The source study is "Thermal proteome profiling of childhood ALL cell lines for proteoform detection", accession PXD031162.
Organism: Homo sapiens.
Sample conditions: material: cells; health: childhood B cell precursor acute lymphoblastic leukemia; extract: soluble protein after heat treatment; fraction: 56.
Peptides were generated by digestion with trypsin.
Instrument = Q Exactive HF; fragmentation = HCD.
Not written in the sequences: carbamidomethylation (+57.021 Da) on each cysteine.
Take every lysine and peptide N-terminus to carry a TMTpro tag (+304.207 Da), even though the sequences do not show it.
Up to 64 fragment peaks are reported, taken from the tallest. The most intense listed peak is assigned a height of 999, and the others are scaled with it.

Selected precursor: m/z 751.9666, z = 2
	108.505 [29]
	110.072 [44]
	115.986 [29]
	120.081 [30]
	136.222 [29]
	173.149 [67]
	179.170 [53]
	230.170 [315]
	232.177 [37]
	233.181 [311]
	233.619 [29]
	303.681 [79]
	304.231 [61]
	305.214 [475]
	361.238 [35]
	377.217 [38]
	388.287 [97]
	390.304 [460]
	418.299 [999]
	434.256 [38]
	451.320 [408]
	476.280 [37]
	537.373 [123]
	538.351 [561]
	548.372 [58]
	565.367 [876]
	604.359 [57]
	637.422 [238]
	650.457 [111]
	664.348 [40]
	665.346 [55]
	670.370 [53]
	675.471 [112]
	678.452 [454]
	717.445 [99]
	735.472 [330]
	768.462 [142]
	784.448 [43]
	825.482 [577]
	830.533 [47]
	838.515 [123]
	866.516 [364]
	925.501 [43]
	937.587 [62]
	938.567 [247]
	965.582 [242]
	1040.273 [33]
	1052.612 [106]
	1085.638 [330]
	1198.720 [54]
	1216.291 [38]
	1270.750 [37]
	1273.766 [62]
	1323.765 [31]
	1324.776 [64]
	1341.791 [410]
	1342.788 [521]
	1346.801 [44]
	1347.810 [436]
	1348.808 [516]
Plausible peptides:
1) LFIGMVSK: firm, 99%
Molecular formula: C58[13C]14H121N11[15N]4O16S; Share of listed intensity explained: 63%; Bonds covered: 7 of 7; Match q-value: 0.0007; Protein match: CUGBP Elav-like family member 2 (CELF2, O95319); Observed mass: 1501.919 Da; Residues the ladder does not order: none
Explained peaks:
m/z 451.320: y(1)
m/z 538.351: y(2)
m/z 637.422: y(3)
m/z 768.462: y(4)
m/z 825.482: y(5)
m/z 938.567: y(6)
m/z 1085.638: y(7)
m/z 418.299: b(1)
m/z 565.367: b(2)
m/z 678.452: b(3)
m/z 735.472: b(4)
m/z 866.516: b(5)
m/z 965.582: b(6)
m/z 1052.612: b(7)
m/z 390.304: a(1)
m/z 537.373: a(2)
m/z 650.457: a(3)
m/z 838.515: a(5)
m/z 937.587: a(6)
m/z 120.081: imm(F)
m/z 305.214: intact tag